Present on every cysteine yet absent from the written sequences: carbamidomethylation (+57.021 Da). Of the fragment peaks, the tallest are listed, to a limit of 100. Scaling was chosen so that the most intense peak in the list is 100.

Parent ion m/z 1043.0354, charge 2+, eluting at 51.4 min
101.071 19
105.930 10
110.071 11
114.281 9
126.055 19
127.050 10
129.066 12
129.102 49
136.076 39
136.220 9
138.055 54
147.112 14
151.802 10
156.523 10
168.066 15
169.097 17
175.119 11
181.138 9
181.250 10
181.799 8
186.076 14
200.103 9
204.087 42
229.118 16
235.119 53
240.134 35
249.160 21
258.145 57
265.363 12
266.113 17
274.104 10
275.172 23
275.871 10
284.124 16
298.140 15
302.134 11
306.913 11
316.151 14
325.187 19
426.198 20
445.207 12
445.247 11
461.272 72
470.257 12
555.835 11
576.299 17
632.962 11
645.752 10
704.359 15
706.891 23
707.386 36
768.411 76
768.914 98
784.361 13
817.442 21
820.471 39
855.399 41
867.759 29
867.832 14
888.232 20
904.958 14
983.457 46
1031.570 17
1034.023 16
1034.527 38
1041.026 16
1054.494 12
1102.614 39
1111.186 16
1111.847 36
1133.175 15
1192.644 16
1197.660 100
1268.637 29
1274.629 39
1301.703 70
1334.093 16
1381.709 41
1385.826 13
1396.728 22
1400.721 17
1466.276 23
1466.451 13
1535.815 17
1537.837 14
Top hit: LYSGEPHAQATLLQDSVQK, probability 99%
Elemental formula: C91H145N25O31
Theoretical neutral mass: 2084.0538 Da
Mass error: +1.2 ppm
Cleavages seen: 12 of 18
Protein match: NAC-alpha domain-containing protein 1 (NACAD, O15069)
Taxon: Homo sapiens
Observed mass: 2084.056 Da
Fragment matches: y1 = 147.112, y2 = 275.172, y4 = 461.272, y5 = 576.299, y6 = 704.359, y7 = 817.442, y9 = 1031.570, y10 = 1102.614, y12 = 1301.703, y14 = 1535.815, y14(2+) = 768.411, y17(2+) = 904.958, b7 = 784.361, b8 = 855.399, b9 = 983.457, b10 = 1054.494, b12 = 1268.637, b13 = 1381.709, y1-H2O = 129.102, y2-NH3 = 258.145, a2 = 249.160, precursor-H2O(2+) = 1034.023, precursor-NH3(2+) = 1034.527, internal GEP-H2O = 266.113, internal SGE = 274.104, internal GEP = 284.124, internal DSV = 302.134, internal LLQD = 470.257, imm Q = 101.071, imm H = 110.071, imm Y = 136.076, y14(2+)+i = 768.914

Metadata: Species: Homo sapiens. Protein digestion was performed with trypsin. Note that fragmentation was by HCD.